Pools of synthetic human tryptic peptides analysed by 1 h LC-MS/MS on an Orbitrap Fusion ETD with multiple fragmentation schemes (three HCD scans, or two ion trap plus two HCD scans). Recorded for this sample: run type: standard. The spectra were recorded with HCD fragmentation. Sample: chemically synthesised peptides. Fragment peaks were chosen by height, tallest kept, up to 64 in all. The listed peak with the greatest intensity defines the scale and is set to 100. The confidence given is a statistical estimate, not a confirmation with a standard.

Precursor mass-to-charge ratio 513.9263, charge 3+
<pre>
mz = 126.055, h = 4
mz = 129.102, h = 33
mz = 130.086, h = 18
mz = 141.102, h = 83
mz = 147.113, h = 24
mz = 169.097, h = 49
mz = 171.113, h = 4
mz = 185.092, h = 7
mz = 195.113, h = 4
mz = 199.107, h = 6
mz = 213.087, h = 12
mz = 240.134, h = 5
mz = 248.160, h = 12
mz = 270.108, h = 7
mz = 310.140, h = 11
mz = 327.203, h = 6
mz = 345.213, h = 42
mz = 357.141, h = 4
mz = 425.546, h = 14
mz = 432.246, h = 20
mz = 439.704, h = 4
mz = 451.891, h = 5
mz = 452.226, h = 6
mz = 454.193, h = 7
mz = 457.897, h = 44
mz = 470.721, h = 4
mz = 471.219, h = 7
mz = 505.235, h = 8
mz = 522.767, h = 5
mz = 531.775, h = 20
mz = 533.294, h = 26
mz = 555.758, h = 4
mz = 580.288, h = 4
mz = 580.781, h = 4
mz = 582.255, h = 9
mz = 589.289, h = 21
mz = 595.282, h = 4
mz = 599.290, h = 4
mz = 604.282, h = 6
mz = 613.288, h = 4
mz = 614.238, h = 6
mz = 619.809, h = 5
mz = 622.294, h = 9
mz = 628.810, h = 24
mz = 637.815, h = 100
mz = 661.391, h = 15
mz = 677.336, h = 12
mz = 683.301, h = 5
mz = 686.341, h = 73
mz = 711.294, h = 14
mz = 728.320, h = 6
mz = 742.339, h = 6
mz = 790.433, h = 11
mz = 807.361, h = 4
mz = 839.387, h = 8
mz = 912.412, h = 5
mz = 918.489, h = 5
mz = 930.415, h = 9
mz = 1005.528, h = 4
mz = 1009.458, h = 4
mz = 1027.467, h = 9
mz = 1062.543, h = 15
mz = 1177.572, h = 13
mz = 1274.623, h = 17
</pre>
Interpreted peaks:
- 147.113: y1
- 248.160: y2
- 345.213: y3
- 432.246: y4
- 533.294: y5
- 661.391: y6
- 790.433: y7
- 918.489: y8
- 1005.528: y9
- 1062.543: y10
- 531.775: y10++
- 1177.572: y11
- 589.289: y11++
- 1274.623: y12
- 637.815: y12++
- 425.546: y12+++
- 686.341: y13++
- 457.897: y13+++
- 169.097: b2
- 129.102: y1-H2O
- 130.086: y1-NH3
- 327.203: y3-H2O
- 522.767: y10-H2O++
- 580.288: y11-H2O++
- 580.781: y11-NH3++
- 628.810: y12-H2O++
- 677.336: y13-H2O++
- 141.102: a2
- 171.113: int. PT-CO
- 185.092: int. SP
- 195.113: int. PP
- 199.107: int. PT
- 213.087: int. PD
- 270.108: int. PDG
- 310.140: int. PPD
- 357.141: int. PDGS
- 454.193: int. PPDGS
- 582.255: int. PPDGSQ
- 614.238: int. PDGSQE
Peptide: PAPPDGSQEKTSPTK
How sure: very strong, 99%
Also possible: none found
Formula: C65H106N18O25
Error: -0.4 ppm
Matched intensity: 84%
Backbone bonds with an ion: 13 of 14
Neutral mass: 1538.757 Da